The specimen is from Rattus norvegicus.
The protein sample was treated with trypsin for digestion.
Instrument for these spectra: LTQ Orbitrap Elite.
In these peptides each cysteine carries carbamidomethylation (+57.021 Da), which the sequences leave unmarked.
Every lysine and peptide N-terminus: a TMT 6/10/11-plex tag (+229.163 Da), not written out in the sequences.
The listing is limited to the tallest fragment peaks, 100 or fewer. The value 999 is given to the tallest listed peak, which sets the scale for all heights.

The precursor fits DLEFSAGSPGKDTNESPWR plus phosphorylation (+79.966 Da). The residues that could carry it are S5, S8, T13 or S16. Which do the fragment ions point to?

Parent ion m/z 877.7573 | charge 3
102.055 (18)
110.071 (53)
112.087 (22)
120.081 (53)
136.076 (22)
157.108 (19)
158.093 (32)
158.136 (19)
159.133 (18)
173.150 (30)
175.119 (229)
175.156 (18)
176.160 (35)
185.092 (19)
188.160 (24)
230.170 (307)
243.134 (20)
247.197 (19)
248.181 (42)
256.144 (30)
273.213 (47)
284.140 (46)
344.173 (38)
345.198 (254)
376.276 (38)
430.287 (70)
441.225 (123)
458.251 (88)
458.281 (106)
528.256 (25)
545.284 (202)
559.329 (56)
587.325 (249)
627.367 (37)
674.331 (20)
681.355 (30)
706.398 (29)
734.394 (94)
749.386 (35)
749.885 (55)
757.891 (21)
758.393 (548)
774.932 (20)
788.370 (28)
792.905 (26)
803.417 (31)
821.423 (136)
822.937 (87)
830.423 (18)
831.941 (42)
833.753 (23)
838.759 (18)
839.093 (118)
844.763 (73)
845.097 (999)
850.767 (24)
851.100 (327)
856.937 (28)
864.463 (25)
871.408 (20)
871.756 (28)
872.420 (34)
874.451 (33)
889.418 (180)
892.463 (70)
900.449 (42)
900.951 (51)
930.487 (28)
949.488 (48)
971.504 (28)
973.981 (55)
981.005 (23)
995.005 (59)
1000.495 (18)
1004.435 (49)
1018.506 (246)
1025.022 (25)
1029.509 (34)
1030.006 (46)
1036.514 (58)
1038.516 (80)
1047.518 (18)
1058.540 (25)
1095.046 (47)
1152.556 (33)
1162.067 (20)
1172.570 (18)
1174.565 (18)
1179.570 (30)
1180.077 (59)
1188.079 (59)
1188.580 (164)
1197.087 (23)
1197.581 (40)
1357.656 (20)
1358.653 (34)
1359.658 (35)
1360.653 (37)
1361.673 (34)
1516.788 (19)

The site is S8: DLEFSAGS[+79.9663]PGKDTNESPWR. Compatible with b6 at 892.463 and b7 at 949.488: S8. Not compatible: S5. y9++ at 681.355, y11++ at 758.393 and y7 at 889.418 can be explained by S8 but not by T13. The assignment to S8 agrees with y4 at 545.284, y11++ at 758.393 and y7 at 889.418, while the assignment to S16 does not.

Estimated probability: 99%
What each peak is: 175.119 (y1 +R), 458.251 (y3 +PW), 545.284 (y4 +S), 674.331 (y5 +E), 788.370 (y6 +N), 889.418 (y7 +T), 681.355 (y9++ +KD), 758.393 (y11++ +PG), 345.198 (b1 +D), 458.281 (b2 +L), 587.325 (b3 +E), 734.394 (b4 +F), 821.423 (b5 +S), 892.463 (b6 +A), 949.488 (b7 +G), 157.108 (y1-H2O), 158.093 (y1-NH3), 344.173 (y2-NH3), 441.225 (y3-NH3), 528.256 (y4-NH3), 871.408 (y7-H2O), 749.386 (y11-H2O++), 749.885 (y11-NH3++), 792.905 (y12-H3PO4++), 856.937 (y14-H3PO4++), 900.449 (y15-H3PO4++), 973.981 (y16-H3PO4++), 1095.046 (y18-H3PO4++), 803.417 (b5-H2O), 874.451 (b6-H2O), 1018.506 (b8-H3PO4), 1172.570 (b10-H3PO4), 822.937 (b12-H3PO4++), 930.487 (b14-H3PO4++), 995.005 (b15-H3PO4++), 1038.516 (b16-H3PO4++), 1180.077 (b18-H3PO4++), 430.287 (a2), 559.329 (a3), 706.398 (a4), 864.463 (a6), 845.097 (precursor-H3PO4+++), 871.756 (precursor-H2O+++), 185.092 (int. SP), 243.134 (int. LE), 256.144 (int. PW-CO), 284.140 (int. PW), 627.367 (int. PGKD), 102.055 (Imm-E), 112.087 (Imm-R-NH3), 120.081 (Imm-F), 230.170 (tag ion), 900.951 (y15-H3PO4++ 13C)